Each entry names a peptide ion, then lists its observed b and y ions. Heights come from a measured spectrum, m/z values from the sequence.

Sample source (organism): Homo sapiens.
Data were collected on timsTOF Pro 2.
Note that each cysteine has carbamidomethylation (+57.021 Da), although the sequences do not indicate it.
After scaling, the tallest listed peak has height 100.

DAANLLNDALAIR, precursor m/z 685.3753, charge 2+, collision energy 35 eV
258.108 28 b(3)
288.203 28 y(2)
359.240 19 y(3)
372.151 81 b(4)
472.324 43 y(4)
485.235 28 b(5)
543.361 66 y(5)
598.320 32 b(6)
658.388 13 y(6)
712.362 15 b(7)
772.431 100 y(7)
827.389 21 b(8)
885.515 63 y(8)
898.427 23 b(9)
998.599 38 y(9)
1011.511 18 b(10)
1112.642 22 y(10)
1183.679 13 y(11)
1195.632 25 b(12)

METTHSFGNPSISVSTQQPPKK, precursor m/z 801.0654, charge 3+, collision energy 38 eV
372.261 41 y(3)
469.313 89 y(4)
503.208 62 b(9)++
506.793 73 y(9)++
550.309 35 y(10)++
551.735 100 b(10)++
597.372 73 y(5)
600.245 54 b(5)
651.793 59 b(12)++
687.277 33 b(6)
695.309 80 b(13)++
698.893 74 y(13)++
788.359 61 b(15)++
826.478 59 y(7)
834.345 57 b(7)
913.510 48 y(8)
966.941 66 b(18)++
1005.409 67 b(9)
1012.579 76 y(9)
1071.053 94 y(20)++
1099.611 44 y(10)
1189.494 12 b(11)
1212.695 19 y(11)
1299.727 68 y(12)
1302.578 39 b(12)

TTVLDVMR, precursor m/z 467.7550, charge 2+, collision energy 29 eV
520.255 46 y(4)
530.282 37 b(5)
633.339 42 y(5)
732.407 100 y(6)
833.455 9 y(7)

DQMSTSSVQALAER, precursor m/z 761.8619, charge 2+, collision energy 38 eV
244.093 54 b(2)
304.162 39 y(2)
375.133 54 b(3)
375.199 43 y(3)
462.165 64 b(4)
488.283 100 y(4)
559.320 82 y(5)
650.245 19 b(6)
687.378 64 y(6)
786.447 42 y(7)
873.479 53 y(8)
960.511 34 y(9)
1035.441 19 b(10)
1061.559 51 y(10)
1148.591 20 y(11)
1279.631 47 y(12)

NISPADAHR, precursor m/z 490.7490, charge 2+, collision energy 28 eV
312.178 23 y(2)
315.166 46 b(3)
383.215 28 y(3)
498.242 16 y(4)
569.279 28 y(5)
666.332 70 y(6)
753.364 100 y(7)

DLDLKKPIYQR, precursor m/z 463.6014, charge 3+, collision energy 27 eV
229.118 28 b(2)
338.692 44 y(5)++
344.145 6 b(3)
402.740 33 y(6)++
466.241 21 y(3)
466.787 34 y(7)++
523.329 42 y(8)++
579.325 15 y(4)
580.843 100 y(9)++
607.843 8 b(10)++
637.385 36 y(10)++
676.378 52 y(5)
713.419 25 b(6)
804.473 23 y(6)
923.556 25 b(8)
932.568 25 y(7)